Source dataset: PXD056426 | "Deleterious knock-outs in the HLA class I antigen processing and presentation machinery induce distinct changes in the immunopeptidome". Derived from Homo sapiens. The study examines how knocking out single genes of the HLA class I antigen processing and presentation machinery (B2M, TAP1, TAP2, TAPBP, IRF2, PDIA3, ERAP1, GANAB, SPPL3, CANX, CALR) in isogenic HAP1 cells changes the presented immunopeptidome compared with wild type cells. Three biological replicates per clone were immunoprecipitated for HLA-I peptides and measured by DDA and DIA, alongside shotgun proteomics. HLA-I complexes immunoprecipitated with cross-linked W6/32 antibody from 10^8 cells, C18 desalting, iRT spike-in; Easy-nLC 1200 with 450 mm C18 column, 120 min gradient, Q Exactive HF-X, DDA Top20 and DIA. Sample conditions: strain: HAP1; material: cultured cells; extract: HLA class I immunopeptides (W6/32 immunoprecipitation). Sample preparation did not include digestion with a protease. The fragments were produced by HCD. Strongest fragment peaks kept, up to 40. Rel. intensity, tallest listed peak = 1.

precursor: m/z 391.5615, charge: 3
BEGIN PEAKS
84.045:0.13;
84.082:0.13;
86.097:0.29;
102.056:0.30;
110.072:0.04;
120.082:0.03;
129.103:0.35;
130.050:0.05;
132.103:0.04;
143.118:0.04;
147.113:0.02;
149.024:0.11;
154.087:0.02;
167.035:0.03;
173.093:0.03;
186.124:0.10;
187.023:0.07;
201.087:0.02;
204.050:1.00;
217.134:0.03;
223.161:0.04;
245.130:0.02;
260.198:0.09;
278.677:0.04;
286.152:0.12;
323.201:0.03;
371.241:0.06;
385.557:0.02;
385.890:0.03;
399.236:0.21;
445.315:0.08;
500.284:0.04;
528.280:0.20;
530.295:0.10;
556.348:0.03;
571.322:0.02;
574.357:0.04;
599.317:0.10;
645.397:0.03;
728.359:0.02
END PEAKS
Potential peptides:
#1 RELEAEGKKL: confident, 99%
Modifications: none
Calculated monoisotopic mass: 1171.6561 Da
Explained intensity: 50%
Bond coverage: 7 of 9
Neutral mass: 1171.663 Da
Residues whose order the peaks leave open: R1-E2, G7-K8
Assignments:
| m/z | ion |
|---|---|
| 102.056 | immonium E |
| 86.097 | immonium L/I |
| 399.236 | b3 |
| 528.280 | b4 |
| 84.045 | immonium E-H2O |
| 84.082 | immonium K-NH3 |
| 286.152 | b2 |
| 599.317 | b5 |
| 260.198 | y2 |
| 445.315 | y4 |
| 371.241 | a3 |
| 500.284 | a4 |
| 132.103 | y1 |
| 278.677 | y5-H2O²⁺ |
| 574.357 | y5 |
| 223.161 | y4²⁺ |
| 645.397 | y6 |
| 556.348 | y5-H2O |
| 323.201 | y6²⁺ |
| 385.890 | p-H2O³⁺ 13C |
| 571.322 | a5 |
| 385.557 | p-H2O³⁺ |
| 728.359 | b6 |